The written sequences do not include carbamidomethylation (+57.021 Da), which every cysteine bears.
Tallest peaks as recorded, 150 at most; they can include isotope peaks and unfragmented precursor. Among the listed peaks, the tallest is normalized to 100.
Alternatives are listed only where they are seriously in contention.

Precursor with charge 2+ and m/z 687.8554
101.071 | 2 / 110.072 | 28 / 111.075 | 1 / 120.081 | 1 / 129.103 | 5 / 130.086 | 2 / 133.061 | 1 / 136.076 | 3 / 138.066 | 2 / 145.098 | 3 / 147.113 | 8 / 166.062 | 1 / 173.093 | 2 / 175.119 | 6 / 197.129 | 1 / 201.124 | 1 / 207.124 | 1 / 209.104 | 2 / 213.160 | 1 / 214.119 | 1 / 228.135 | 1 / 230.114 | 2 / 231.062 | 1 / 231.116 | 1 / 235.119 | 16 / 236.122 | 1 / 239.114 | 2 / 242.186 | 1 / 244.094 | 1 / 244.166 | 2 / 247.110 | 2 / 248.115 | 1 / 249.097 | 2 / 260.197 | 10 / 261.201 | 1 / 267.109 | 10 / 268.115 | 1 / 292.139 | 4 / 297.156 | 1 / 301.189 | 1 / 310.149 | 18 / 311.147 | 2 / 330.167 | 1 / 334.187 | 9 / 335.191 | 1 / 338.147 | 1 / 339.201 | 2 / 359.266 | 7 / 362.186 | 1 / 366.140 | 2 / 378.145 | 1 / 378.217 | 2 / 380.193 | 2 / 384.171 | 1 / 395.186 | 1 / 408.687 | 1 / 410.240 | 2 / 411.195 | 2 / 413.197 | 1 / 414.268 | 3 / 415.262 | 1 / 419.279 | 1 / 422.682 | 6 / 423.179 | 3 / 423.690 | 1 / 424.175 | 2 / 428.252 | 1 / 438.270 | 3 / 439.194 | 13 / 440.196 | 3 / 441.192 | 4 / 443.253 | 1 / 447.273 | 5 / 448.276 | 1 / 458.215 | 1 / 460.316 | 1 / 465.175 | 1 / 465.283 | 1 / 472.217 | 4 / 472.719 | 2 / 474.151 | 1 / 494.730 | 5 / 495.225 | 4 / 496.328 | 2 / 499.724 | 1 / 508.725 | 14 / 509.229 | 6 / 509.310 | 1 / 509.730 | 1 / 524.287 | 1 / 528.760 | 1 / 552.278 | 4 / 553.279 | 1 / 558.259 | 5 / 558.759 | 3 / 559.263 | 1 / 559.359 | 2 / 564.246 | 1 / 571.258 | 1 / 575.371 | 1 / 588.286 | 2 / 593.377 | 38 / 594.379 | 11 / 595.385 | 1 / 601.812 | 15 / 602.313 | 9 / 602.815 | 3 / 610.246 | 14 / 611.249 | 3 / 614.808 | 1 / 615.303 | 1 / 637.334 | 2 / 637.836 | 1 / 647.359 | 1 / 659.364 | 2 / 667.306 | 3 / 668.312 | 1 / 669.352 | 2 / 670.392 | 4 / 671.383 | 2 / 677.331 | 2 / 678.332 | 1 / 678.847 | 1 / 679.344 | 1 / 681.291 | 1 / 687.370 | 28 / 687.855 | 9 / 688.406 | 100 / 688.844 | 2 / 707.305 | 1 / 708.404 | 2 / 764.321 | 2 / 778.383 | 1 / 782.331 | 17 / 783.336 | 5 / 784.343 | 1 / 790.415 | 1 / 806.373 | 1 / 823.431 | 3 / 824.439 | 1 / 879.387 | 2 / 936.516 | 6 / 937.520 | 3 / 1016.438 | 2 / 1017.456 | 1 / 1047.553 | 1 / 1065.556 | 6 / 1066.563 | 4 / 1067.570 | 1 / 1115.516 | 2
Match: TAHEIDDPHVIK
Probability correct: 0.99
Other possibilities: none
Elemental formula: C60H95N17O20; Calculated monoisotopic mass: 1373.6939 Da; Intensity explained: 57%; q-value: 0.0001; Measured neutral mass: 1373.696 Da; Order taken from the database: none
Peak identities:
593.377 → y5
110.072 → imm. H
310.149 → b3
782.331 → b7
235.119 → internal PH
601.812 → y10^2+
508.725 → b9^2+
439.194 → b4
594.379 → y5 isotope
260.197 → y2
267.109 → internal HE
687.855 → precursor^2+
334.187 → internal PHV
602.313 → y10^2+ isotope
147.113 → y1
359.266 → y3
1065.556 → y9
509.229 → b9^2+ isotope
936.516 → y8
129.103 → y1-18
783.336 → b7 isotope
558.259 → b10^2+
447.273 → internal PHVI
552.278 → b5
1066.563 → y9 isotope
292.139 → b3-18
823.431 → y7
937.520 → y8 isotope
145.098 → a2
602.815 → y10^2+ 2nd isotope
440.196 → b4 isotope
558.759 → b10^2+ isotope
667.306 → b6
764.321 → b7-18
879.387 → b8
239.114 → internal HE-28
708.404 → y6
496.328 → y4
249.097 → internal HE-18
380.193 → internal HEI
130.086 → y1-17
209.104 → internal AH
1016.438 → b9
637.334 → y11^2+
1115.516 → b10
173.093 → b2
595.385 → y5 2nd isotope
236.122 → internal PH isotope
268.115 → internal HE isotope
553.279 → b5 isotope
637.836 → y11^2+ isotope
335.191 → internal PHV isotope
448.276 → internal PHVI isotope
111.075 → imm. H isotope
824.439 → y7 isotope
499.724 → b9-18^2+
679.344 → precursor-17^2+
261.201 → y2 isotope
242.186 → y2-18
338.147 → internal AHE
524.287 → a5
678.847 → precursor-18^2+
784.343 → b7 2nd isotope
509.730 → b9^2+ 2nd isotope
1047.553 → y9-18
231.062 → internal DD
465.175 → internal DDPH
207.124 → internal PH-28
668.312 → b6 isotope
213.160 → internal VI
1067.570 → y9 2nd isotope
559.263 → b10^2+ 2nd isotope

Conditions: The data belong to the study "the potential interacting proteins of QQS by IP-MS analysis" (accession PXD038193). The sample was sourced from Arabidopsis thaliana. The enzyme used for digestion was trypsin. Tandem mass spectra were obtained on LTQ by means of HCD fragmentation.